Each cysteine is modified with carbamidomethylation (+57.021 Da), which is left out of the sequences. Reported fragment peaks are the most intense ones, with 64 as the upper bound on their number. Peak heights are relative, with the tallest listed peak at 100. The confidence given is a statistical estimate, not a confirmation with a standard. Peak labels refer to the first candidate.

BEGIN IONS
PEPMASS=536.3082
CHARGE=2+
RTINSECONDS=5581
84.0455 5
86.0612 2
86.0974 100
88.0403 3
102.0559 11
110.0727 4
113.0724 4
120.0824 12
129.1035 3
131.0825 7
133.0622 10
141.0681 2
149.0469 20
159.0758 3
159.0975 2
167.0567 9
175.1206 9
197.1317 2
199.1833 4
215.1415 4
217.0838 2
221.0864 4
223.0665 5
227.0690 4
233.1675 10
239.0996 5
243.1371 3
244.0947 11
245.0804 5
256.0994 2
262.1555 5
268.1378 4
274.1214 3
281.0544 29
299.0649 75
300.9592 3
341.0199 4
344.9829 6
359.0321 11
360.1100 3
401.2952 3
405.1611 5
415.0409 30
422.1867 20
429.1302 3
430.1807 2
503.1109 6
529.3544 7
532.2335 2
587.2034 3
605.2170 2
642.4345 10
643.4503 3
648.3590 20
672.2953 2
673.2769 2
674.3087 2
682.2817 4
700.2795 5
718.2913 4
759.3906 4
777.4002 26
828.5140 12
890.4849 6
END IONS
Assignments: y1+ +R (175.1206), y3+ +LL (401.2952), y4+ +Q (529.3544), y5+ +L (642.4345), y6+ +W (828.5140), b2+ +DQ (244.0947), b3+ +W (430.1807), b2-NH3+ (227.0690), a1+ (88.0403), immonium Q-NH3 (84.0455), immonium L/I (86.0974)
Peptide: DQWLQLLR
ID confidence: weak
Other possibilities: nothing close

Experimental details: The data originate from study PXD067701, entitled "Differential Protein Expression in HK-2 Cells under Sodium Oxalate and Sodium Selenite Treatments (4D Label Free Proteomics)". The sample was obtained from Homo sapiens. The sample: strain: HK-2; material: cells. Proteolysis was carried out with trypsin. Recorded with HCD fragmentation (instrument: Q Exactive).